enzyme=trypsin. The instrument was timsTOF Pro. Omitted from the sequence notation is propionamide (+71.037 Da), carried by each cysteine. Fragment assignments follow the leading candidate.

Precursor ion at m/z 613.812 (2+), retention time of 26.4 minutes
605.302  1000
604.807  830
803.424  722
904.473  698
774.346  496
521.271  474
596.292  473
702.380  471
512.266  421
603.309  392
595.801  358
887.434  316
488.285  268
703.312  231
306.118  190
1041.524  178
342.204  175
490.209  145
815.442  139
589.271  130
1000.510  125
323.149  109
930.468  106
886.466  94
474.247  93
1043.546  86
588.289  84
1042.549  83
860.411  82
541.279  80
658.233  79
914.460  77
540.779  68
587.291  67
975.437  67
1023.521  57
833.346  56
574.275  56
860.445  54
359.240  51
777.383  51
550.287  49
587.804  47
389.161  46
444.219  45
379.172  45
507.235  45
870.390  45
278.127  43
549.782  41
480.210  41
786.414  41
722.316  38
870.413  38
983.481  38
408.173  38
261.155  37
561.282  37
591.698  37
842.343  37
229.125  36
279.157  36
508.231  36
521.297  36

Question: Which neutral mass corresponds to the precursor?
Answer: Taking the proton mass 1.00728 off the m/z and then multiplying by 2 gives 1225.609 Da.

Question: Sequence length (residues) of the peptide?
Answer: The peptide has 11 residues.

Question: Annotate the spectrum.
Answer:
m/z 306.118: b3-NH3
m/z 323.149: b3
m/z 359.240: y3
m/z 488.285: y4
m/z 507.235: b5-H2O
m/z 512.266: y9-H2O++
m/z 521.271: y9++
m/z 540.779: y10-H2O++
m/z 541.279: y10-H2O++ M+1
m/z 549.782: y10++
m/z 550.287: y10++ M+1
m/z 603.309: y5
m/z 604.807: parent-H2O++
m/z 605.302: parent-NH3++
m/z 702.380: y6
m/z 722.316: b7-NH3
m/z 803.424: y7
m/z 886.466: y8-H2O
m/z 904.473: y8
m/z 1023.521: y9-H2O
m/z 1041.524: y9

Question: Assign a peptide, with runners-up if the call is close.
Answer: QGHTTVDELAR
Probability: 0.99

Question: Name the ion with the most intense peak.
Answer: The ion parent-NH3++ gives the peak at m/z 605.302; it corresponds to the whole peptide after loss of ammonia.

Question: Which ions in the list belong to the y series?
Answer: y3, y4, y5, y6, y7, y8, y9 and y10.

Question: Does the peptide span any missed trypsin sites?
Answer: Zero missed sites.